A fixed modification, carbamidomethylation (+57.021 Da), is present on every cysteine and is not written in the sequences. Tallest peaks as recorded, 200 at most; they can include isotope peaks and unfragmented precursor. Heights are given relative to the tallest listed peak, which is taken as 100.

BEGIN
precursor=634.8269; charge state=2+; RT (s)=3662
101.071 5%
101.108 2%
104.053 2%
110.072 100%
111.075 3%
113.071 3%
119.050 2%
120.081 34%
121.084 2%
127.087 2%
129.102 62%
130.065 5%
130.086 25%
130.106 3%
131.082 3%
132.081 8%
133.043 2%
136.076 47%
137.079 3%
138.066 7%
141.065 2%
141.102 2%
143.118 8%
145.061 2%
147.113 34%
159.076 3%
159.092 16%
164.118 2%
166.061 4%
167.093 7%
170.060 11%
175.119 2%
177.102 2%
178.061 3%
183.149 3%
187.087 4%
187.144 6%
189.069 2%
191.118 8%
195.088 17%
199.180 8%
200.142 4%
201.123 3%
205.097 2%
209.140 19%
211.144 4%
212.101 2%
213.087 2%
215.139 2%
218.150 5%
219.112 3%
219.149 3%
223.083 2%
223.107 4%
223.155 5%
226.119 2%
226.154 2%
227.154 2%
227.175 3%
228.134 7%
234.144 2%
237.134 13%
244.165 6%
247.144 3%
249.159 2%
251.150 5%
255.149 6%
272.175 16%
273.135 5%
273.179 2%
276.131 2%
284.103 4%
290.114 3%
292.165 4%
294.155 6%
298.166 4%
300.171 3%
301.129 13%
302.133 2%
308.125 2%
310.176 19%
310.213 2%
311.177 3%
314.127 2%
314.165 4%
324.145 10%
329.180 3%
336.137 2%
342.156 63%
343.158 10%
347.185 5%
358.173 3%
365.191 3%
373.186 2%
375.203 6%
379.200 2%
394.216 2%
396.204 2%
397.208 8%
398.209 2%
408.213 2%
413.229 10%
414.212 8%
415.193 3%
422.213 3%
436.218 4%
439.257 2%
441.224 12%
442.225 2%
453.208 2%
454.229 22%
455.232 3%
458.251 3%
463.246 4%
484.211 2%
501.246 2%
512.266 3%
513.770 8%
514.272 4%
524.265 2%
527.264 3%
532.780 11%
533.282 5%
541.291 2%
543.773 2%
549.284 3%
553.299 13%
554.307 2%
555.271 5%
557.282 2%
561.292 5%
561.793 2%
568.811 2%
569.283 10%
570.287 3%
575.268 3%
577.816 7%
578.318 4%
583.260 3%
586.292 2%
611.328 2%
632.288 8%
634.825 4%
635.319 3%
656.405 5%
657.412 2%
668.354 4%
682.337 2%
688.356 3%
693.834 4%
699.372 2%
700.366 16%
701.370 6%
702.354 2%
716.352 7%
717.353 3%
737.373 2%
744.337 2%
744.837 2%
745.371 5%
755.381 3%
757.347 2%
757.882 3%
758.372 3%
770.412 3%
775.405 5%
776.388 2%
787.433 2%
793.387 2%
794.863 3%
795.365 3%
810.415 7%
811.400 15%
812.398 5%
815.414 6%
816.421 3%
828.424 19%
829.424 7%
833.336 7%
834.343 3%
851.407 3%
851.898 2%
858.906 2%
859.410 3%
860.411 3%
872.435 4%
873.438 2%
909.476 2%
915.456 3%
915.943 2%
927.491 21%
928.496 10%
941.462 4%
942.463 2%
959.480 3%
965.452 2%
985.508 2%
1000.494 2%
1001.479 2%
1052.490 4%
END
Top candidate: FGHVQFVGSYK - confident
PTMs: none | Elemental formula: C61H85N15O15 | Intensity explained: 64% | Bond coverage: 10 of 10 | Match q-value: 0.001 | Specificity: one end was not made by the enzyme | Residues whose order the peaks leave open: none
Interpreted peaks: [(147.113, "y1"), (310.176, "y2"), (397.208, "y3"), (454.229, "y4"), (553.299, "y5"), (700.366, "y6"), (828.424, "y7"), (927.491, "y8"), (532.780, "y9 2+"), (561.292, "y10 2+"), (205.097, "b2"), (342.156, "b3"), (441.224, "b4"), (569.283, "b5"), (716.352, "b6"), (815.414, "b7"), (408.213, "b7 2+"), (872.435, "b8"), (959.480, "b9"), (129.102, "y1-H2O"), (130.086, "y1-NH3"), (292.165, "y2-H2O"), (379.200, "y3-H2O"), (436.218, "y4-H2O"), (810.415, "y7-H2O"), (811.400, "y7-NH3"), (909.476, "y8-H2O"), (524.265, "y9-NH3 2+"), (187.087, "b2-H2O"), (324.145, "b3-H2O"), (941.462, "b9-H2O"), (177.102, "a2"), (413.229, "a4"), (541.291, "a5"), (688.356, "a6"), (634.825, "parent 2+"), (145.061, "internal-GS"), (167.093, "internal-GH-CO"), (195.088, "internal-GH"), (209.140, "internal-HV-CO"), (219.149, "internal-FV-CO"), (228.134, "internal-VQ"), (237.134, "internal-HV"), (247.144, "internal-FV"), (276.131, "internal-QF"), (290.114, "internal-GSY-H2O"), (294.155, "internal-GHV"), (308.125, "internal-GSY"), (365.191, "internal-HVQ"), (375.203, "internal-VQF"), (422.213, "internal-GHVQ"), (101.071, "Q immonium"), (101.108, "K immonium"), (110.072, "H immonium"), (120.081, "F immonium"), (136.076, "Y immonium"), (111.075, "H immonium isotope"), (121.084, "F immonium isotope"), (130.106, "y1-H2O isotope"), (137.079, "Y immonium isotope"), (311.177, "y2 isotope"), (343.158, "b3 isotope"), (398.209, "y3 isotope"), (442.225, "b4 isotope"), (455.232, "y4 isotope"), (533.282, "y9 2+ isotope"), (554.307, "y5 isotope"), (561.793, "y10 2+ isotope"), (570.287, "b5 isotope"), (701.370, "y6 isotope"), (717.353, "b6 isotope"), (812.398, "y7-NH3 isotope"), (816.421, "b7 isotope"), (829.424, "y7 isotope"), (873.438, "b8 isotope"), (928.496, "y8 isotope"), (942.463, "b9-H2O isotope")]

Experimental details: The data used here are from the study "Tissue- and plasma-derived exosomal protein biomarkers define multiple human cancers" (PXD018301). Organisms in this study: Homo sapiens and Mus musculus. Experimental condition: strain: Pan02 (pancreatic cancer cell line); material: exosomes from cell culture supernatant; extract: sequential ultracentrifugation, tryptic digest. Proteolytic enzyme: trypsin. Fragmented using HCD.